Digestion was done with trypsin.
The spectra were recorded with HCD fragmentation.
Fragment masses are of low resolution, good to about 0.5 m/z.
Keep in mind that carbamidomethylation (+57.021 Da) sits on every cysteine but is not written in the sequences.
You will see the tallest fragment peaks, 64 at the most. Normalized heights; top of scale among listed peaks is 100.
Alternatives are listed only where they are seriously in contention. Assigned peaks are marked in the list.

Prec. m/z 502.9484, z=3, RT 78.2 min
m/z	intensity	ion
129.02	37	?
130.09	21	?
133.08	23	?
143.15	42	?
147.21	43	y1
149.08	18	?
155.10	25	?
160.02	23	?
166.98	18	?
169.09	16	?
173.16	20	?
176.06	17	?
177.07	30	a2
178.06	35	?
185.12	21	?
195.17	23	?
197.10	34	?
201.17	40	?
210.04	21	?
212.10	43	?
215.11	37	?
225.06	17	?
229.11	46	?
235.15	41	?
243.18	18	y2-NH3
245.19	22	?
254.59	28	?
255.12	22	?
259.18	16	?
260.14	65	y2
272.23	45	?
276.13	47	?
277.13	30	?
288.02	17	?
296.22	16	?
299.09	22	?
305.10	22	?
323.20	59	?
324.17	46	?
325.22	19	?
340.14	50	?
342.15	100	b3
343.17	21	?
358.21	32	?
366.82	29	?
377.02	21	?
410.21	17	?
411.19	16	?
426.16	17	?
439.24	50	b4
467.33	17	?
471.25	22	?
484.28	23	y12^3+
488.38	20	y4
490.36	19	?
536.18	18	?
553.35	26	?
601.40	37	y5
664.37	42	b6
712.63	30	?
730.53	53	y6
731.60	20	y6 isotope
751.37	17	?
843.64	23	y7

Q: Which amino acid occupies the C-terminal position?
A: The residue is lysine (K).

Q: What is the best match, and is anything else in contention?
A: GFHPPQIEIDLLK, probable, 95%